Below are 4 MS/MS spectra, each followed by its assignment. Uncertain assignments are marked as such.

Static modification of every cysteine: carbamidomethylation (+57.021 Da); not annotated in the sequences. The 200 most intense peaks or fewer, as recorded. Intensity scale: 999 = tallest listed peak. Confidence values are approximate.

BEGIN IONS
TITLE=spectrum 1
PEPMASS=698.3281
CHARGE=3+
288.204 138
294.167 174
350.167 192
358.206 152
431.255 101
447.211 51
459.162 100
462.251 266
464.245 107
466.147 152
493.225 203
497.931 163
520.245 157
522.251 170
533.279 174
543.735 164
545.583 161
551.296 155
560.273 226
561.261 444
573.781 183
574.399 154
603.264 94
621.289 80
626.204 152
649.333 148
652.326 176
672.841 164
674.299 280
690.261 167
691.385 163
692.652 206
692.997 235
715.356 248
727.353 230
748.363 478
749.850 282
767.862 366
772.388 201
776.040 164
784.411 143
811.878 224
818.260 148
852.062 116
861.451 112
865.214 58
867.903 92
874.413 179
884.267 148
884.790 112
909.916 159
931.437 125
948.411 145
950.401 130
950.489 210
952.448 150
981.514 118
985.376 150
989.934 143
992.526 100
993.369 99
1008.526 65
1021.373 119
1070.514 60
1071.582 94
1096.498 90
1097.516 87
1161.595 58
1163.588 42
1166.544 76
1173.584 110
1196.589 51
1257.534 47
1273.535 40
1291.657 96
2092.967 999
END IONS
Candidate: (+26.02)-HLNEIDLFHCIDPNDSK (very low)
Annotated peaks: 560.273 (y5+), 948.411 (y8+), 520.245 (b4+), 748.363 (b6+), 861.451 (b7+), 1008.526 (b8+), 692.652 (precursor-NH3+++)

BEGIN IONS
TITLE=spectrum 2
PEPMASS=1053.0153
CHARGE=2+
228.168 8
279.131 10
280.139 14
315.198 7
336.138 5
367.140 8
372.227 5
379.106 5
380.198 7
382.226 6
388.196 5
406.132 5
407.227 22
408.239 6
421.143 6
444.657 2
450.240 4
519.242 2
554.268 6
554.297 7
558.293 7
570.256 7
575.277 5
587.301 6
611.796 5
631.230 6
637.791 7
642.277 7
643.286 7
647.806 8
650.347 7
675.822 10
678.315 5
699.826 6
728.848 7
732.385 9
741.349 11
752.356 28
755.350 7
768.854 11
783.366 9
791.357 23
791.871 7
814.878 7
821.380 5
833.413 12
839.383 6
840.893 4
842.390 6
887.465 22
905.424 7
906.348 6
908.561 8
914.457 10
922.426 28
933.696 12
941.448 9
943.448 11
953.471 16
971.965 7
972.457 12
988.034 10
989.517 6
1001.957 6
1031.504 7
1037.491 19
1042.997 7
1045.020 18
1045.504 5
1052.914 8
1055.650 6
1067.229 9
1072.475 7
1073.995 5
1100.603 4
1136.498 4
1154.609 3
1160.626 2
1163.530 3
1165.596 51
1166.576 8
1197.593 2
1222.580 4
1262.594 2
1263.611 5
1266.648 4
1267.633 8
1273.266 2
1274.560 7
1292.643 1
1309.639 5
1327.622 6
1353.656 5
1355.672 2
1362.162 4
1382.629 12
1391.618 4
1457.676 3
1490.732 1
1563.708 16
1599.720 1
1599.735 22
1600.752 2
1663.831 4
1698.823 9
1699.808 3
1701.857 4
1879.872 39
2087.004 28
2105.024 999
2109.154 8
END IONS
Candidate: LSLEGDHSTPPSAYGSVKPY (fairly high)
Molecular formula: C94H141N23O32
Theoretical neutral mass: 2104.0113 Da
Taxon: Mus musculus
Order not fixed by the main ion series: L1-D6, P11-Y14, G15-S16, P19-Y20
Annotated peaks: 279.131 (y2+), 407.227 (y3+), 650.347 (y6+), 1165.596 (y11+), 1266.648 (y12+), 1353.656 (y13+), 1490.732 (y14+), 752.356 (b7+), 839.383 (b8+), 1037.491 (b10+), 519.242 (b10++), 1599.735 (b16+), 1698.823 (b17+), 953.471 (y9-H2O+), 821.380 (b8-H2O+), 922.426 (b9-H2O+), 791.357 (b16-H2O++), 840.893 (b17-H2O++), 905.424 (b18-NH3++), 2105.024 (precursor+), 1600.752 (b16+ M+1)

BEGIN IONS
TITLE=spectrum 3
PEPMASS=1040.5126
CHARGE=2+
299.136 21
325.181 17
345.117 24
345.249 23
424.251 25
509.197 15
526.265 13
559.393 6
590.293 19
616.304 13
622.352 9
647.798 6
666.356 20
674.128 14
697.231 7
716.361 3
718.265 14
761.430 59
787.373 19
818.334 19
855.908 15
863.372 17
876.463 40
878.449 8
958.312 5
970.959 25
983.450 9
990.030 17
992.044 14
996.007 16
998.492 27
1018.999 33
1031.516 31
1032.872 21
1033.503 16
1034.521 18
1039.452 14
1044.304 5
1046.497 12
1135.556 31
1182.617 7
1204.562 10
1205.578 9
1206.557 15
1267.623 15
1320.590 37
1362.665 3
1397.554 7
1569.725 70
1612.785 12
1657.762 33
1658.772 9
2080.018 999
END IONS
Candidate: (+26.02)-NALVSHLDGTTPVCEDIGR (very low)
Annotated peaks: 1046.497 (y9+), 1204.562 (y11+), 1569.725 (y14+), 325.181 (b3+), 424.251 (b4+), 761.430 (b7+), 876.463 (b8+), 1034.521 (b10+), 1135.556 (b11+), 666.356 (b13++), 1031.516 (precursor-H2O++)

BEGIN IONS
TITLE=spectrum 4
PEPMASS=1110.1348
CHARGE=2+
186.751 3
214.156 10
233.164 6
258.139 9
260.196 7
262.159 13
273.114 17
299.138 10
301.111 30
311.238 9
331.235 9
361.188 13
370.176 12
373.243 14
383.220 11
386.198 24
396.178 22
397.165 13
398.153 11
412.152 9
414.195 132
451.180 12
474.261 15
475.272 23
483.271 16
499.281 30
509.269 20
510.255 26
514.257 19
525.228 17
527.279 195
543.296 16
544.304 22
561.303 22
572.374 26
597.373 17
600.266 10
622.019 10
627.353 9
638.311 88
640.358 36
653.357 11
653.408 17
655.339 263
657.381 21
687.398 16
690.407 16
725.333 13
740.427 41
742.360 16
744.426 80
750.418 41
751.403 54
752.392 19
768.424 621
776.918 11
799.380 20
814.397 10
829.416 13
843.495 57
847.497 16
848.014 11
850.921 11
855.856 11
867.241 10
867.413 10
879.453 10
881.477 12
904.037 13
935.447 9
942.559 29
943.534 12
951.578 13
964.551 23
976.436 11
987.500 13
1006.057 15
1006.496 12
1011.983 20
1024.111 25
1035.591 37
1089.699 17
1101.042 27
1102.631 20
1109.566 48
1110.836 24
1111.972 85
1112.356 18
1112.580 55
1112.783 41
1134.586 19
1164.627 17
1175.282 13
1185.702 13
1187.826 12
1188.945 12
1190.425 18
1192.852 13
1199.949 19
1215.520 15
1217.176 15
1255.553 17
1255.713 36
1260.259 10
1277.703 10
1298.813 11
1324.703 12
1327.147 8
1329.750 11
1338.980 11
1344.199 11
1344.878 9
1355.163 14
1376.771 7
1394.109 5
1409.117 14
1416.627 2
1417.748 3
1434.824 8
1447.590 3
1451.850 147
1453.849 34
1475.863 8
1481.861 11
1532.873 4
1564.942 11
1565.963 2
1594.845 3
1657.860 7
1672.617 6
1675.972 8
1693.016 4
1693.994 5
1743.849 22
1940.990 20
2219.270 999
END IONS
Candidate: N(+0.98)GQLIQLPVAEIVVGDIAQIK (fairly high)
Molecular formula: C100H171N25O31
Theoretical neutral mass: 2218.2573 Da
Taxon: Mus musculus
Order not fixed by the main ion series: N1-G2, P8-V9, I17-Q19, I20-K21
Annotated peaks: 260.196 (y2+), 572.374 (y5+), 687.398 (y6+), 744.426 (y7+), 843.495 (y8+), 942.559 (y9+), 1255.713 (y12+), 1451.850 (y14+), 1564.942 (y15+), 1693.016 (y16+), 1024.111 (y19++), 301.111 (b3+), 414.195 (b4+), 527.279 (b5+), 655.339 (b6+), 768.424 (b7+), 964.551 (b9+), 1035.591 (b10+), 1164.627 (b11+), 1277.703 (b12+), 1376.771 (b13+), 1475.863 (b14+), 1532.873 (b15+), 1434.824 (y14-NH3+), 1675.972 (y16-NH3+), 951.578 (y18-NH3++), 397.165 (b4-NH3+), 509.269 (b5-H2O+), 510.255 (b5-NH3+), 638.311 (b6-NH3+), 750.418 (b7-H2O+), 751.403 (b7-NH3+), 273.114 (a3+), 740.427 (a7+), 2219.270 (precursor+)

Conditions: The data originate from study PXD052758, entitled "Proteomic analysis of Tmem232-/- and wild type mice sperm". Species sampled: Mus musculus. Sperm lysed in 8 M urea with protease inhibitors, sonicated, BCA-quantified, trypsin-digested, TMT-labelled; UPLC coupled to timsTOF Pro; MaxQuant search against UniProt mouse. The protease used was trypsin. MS used: timsTOF Pro. Note that fragments of known charge are reported as if singly charged.